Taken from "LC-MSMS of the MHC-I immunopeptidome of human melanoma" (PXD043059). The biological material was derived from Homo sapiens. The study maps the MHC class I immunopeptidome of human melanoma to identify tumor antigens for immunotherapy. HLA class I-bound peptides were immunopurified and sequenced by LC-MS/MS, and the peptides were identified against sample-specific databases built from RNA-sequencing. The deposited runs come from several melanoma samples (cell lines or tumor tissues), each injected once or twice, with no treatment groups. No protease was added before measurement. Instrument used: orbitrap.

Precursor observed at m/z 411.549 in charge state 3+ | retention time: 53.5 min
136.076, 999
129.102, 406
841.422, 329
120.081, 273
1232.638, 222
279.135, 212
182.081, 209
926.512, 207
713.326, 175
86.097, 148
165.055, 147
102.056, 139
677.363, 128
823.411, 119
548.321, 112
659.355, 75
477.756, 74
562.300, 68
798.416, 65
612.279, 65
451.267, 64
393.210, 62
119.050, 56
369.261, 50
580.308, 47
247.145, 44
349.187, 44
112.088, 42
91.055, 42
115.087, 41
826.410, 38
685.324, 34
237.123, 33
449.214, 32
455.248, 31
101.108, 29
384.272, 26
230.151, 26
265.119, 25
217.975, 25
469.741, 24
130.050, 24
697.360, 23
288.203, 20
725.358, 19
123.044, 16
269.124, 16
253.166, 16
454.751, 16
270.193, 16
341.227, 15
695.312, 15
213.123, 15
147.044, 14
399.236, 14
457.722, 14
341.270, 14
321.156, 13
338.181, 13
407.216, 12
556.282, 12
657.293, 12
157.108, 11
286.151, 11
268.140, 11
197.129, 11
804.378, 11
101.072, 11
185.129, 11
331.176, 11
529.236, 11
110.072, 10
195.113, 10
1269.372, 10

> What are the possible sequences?
1. KTYYERLPY: confident

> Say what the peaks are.
Y immonium	136.08
b6+	841.42
p+	1232.64
y2+	279.14
y1+	182.08
L/I immonium	86.10
E immonium	102.06
y5+	677.36
b6-H2O+	823.41
y4+	548.32
y5-H2O+	659.36
b7++	477.76
internal-YERL	562.30
internal-YYER	612.28
b3+	393.21
R-NH3 immonium	112.09
b5+	685.32
internal-TY-CO	237.12
internal-YER	449.21
a1+	101.11
b2+	230.15
internal-TY	265.12
internal-RL	270.19
b2-NH3+	213.12
internal-ERL	399.24
b4+	556.28
internal-ER	286.15
internal-ER-H2O	268.14

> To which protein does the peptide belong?
CWF19-like protein 1 (CWF19L1, Q69YN2), residues 199 to 207.

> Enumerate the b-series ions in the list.
b2, b3, b4, b5, b6 and b7.

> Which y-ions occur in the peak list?
y1, y2, y4 and y5.